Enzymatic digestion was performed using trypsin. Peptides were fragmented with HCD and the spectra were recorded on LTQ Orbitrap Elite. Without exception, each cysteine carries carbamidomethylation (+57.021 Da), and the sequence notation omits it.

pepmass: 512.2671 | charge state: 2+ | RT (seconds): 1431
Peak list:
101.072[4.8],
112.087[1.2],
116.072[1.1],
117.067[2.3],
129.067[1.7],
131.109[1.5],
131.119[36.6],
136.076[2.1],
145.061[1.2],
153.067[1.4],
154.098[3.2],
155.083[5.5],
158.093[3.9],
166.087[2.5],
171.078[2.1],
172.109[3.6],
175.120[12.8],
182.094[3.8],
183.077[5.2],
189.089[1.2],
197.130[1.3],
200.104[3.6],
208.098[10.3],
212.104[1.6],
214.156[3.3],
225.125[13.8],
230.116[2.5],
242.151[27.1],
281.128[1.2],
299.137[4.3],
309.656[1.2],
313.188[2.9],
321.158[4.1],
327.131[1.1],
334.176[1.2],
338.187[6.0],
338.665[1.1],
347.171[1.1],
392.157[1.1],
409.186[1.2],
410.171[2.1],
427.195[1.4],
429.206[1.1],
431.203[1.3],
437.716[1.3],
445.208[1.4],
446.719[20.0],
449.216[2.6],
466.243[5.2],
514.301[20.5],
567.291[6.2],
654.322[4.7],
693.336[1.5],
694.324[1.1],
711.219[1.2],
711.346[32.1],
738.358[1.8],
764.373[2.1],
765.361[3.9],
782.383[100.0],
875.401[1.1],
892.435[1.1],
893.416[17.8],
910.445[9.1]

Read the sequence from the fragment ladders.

The uncharged mass of the precursor at m/z 512.2671 (2+) is 1022.520 Da.

y series, C-terminal residue first, counted from water plus a proton (19.018):
y1 175.120: +156.102 = R
y2 338.187: +163.067 = Y
y3 466.243: +128.056 = Q
y4 567.291: +101.048 = T
y5 654.322: +87.031 = S
y6 711.346: +57.024 = G
y7 782.383: +71.037 = A
y8 910.445: +128.062 = Q
End of the y ladder to MH+: 113.08 = L/I

With a proton (1.007) as the starting point, the b ladder from the N-terminus reads:
b2 242.151: +241.144 = a gap (could be L/I + Q, in either order)
b3 313.188: +71.037 = A

Peptide matched to the spectrum: IQAGSTQYR, computed mass 1022.515 Da. Caveat: nothing in these steps tells L from I.

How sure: firm
Assignments: 782.38 (y7+); 711.35 (y6+); 242.15 (b2+); 446.72 (y8-H2O++); 893.42 (y8-NH3+); 225.13 (b2-NH3+); 175.12 (y1+); 910.45 (y8+); 567.29 (y4+); 338.19 (y2+); 466.24 (y3+); 101.07 (immonium Q); 654.32 (y5+); 321.16 (y2-NH3+); 158.09 (y1-NH3+); 765.36 (y7-NH3+); 172.11 (int QA-CO); 200.10 (int QA); 214.16 (a2+); 313.19 (b3+); 449.22 (y3-NH3+); 230.12 (int TQ); 117.07 (int GS-CO); 136.08 (immonium Y); 764.37 (y7-H2O+); 171.08 (int ST-H2O); 129.07 (int AG); 212.10 (int TQ-H2O); 693.34 (y6-H2O+); 189.09 (int ST); 145.06 (int GS); 112.09 (immonium R-NH3); 892.44 (y8-H2O+); 347.17 (y6-H2O++); 694.32 (y6-NH3+)